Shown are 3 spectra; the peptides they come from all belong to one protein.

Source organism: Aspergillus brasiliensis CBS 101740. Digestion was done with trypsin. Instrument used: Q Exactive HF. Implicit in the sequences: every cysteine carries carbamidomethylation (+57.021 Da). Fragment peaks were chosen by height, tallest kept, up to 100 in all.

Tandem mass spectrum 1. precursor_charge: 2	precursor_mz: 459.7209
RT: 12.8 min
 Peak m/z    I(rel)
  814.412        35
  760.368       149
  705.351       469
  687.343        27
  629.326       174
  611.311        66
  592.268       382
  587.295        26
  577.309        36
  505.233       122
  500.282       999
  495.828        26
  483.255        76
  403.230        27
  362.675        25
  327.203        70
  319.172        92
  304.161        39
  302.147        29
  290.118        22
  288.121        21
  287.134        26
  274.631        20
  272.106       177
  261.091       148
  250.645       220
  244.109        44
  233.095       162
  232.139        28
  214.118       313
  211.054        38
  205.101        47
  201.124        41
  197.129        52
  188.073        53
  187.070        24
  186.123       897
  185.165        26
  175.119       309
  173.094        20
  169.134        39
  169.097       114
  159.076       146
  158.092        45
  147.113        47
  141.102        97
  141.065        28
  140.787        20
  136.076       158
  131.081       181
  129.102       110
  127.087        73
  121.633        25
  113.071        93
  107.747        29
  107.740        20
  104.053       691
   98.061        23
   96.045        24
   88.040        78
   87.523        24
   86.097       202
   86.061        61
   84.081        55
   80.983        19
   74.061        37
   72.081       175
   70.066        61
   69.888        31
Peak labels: {"y4": 500.282, "imm(M)": 104.053, "y1": 175.119, "y4²⁺": 250.645, "a2": 131.081, "b3-H2O": 272.106, "imm(V)": 72.081, "y5": 629.326, "int TM": 233.095, "y6": 760.368, "int ME": 261.091, "b2": 159.076, "y4-NH3": 483.255, "y5-H2O": 611.311, "imm(P)": 70.066, "int PV": 197.129, "int TM-CO": 205.101, "y1-NH3": 158.092, "y2": 304.161, "int PV-CO": 169.134, "imm(T)": 74.061, "b2-H2O": 141.065, "y3": 403.230, "y2-NH3": 287.134, "b3": 290.118}
Likeliest peptide: GTMEPVER
Estimated confidence: confident, 99%
Next best: n/a
Likely also present: NVLSGESGR, 2+, precursor 459.74. Ions: b2 214.118, y2 232.139, y3 319.172, b3 327.203, y5 505.233, y6 592.268, y7 705.351

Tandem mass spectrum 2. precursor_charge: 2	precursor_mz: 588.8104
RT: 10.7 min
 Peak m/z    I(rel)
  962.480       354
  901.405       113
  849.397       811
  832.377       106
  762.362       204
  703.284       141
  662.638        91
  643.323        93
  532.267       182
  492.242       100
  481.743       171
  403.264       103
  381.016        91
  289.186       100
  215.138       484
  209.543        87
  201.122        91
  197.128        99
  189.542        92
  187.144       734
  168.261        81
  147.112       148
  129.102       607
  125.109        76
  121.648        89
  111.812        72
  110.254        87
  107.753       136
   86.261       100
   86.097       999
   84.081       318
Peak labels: {"imm(L/I)": 86.097, "y7": 849.397, "a2": 187.144, "y1-H2O": 129.102, "b2": 215.138, "y8": 962.480, "imm(K-NH3)": 84.081, "y6": 762.362, "y9²⁺": 532.267, "y8²⁺": 481.743, "y1": 147.112, "y7-NH3": 832.377, "y3": 403.264, "b2-H2O": 197.128, "int IS": 201.122}
Likeliest peptide: LTISDEDKQK
Estimated confidence: confident, 99%
Next best: n/a

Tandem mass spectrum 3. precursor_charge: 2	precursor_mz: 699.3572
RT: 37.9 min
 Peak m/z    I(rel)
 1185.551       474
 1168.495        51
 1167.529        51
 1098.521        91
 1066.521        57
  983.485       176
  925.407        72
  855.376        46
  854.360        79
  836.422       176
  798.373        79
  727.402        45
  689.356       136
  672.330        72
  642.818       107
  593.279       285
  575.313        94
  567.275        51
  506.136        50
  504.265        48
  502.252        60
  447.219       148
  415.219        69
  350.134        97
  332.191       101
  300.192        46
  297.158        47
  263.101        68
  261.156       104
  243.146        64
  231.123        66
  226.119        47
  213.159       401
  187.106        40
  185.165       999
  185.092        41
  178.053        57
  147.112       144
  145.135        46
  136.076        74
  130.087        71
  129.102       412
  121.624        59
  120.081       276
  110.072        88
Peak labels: {"a2": 185.165, "y10": 1185.551, "y1-H2O": 129.102, "b2": 213.159, "y10²⁺": 593.279, "imm(F)": 120.081, "y7": 836.422, "y8": 983.485, "y4": 447.219, "y1": 147.112, "y6": 689.356, "y11²⁺": 642.818, "y2": 261.156, "y3": 332.191, "int SDF": 350.134, "y5": 575.313, "y9": 1098.521, "y6-NH3": 672.330, "y1-NH3": 130.087, "b4": 415.219, "int DF": 263.101, "y2-H2O": 243.146, "b9": 1066.521, "y10-H2O": 1167.529, "b3": 300.192, "int VS": 187.106}
Likeliest peptide: LVSDFFNKDANK
Estimated confidence: confident, 99%
Next best: n/a

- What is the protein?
  Endoplasmic reticulum chaperone BIP (ASPBRDRAFT_54786, A0A1L9UND1).

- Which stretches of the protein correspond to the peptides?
  GTMEPVER (310-317), LVSDFFNKDANK (347-358), LTISDEDKQK (556-565).

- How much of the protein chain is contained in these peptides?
  30 of 637 residues (5%).